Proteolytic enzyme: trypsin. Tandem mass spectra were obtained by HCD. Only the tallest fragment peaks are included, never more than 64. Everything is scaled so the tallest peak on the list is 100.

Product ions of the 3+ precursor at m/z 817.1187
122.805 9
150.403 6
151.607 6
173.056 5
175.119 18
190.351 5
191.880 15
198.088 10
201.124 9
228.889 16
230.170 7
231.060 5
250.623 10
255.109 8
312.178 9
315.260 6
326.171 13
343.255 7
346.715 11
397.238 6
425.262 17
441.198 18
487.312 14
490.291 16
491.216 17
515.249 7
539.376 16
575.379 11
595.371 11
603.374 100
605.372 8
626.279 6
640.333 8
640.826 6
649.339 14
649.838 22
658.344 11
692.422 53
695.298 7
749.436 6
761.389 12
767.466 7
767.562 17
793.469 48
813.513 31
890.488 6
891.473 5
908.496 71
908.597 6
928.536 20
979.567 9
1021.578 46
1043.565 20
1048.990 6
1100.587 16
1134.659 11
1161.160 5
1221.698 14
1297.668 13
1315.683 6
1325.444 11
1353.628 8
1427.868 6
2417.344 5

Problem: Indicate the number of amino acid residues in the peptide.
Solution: Its length is 20 residues.

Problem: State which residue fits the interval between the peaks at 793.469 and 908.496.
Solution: The observed gap, 115.027, agrees with the residue mass of aspartate (D), 115.027.

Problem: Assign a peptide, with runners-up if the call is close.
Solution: (+229.16)-IM(+15.99)IPLDDGQSLIDTPGIIHR, probability 99%

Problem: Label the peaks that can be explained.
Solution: b3+ (603.374), y8+ (908.496), y6+ (692.422), y7+ (793.469), y9+ (1021.578), b5+ (813.513), b7+ (1043.565), b6+ (928.536), y1+ (175.119), PLDD internal (441.198), y3+ (425.262), b3-CH4SO+ (539.376), b2+ (490.291), b8+ (1100.587), y11+ (1221.698), b10-H2O+ (1297.668), PLD internal (326.171), a3+ (575.379), y6++ (346.715), y5+ (595.371), y10+ (1134.659), b7-CH4SO+ (979.567), SL internal (201.124), y2+ (312.178), b1+ (343.255), intact tag (230.170), PLDDGQ internal (626.279), b10+ (1315.683), a1+ (315.260), y7++ (397.238), y8-H2O+ (890.488), DG internal (173.056), y8-NH3+ (891.473), DD internal (231.060)

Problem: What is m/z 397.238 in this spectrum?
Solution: Identity of m/z 397.238: y7++ - the last 7 residues (TPGIIHR), charge 2+.

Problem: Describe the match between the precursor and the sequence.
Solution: By calculation the m/z is 817.1156, which means an error of +3.8 ppm.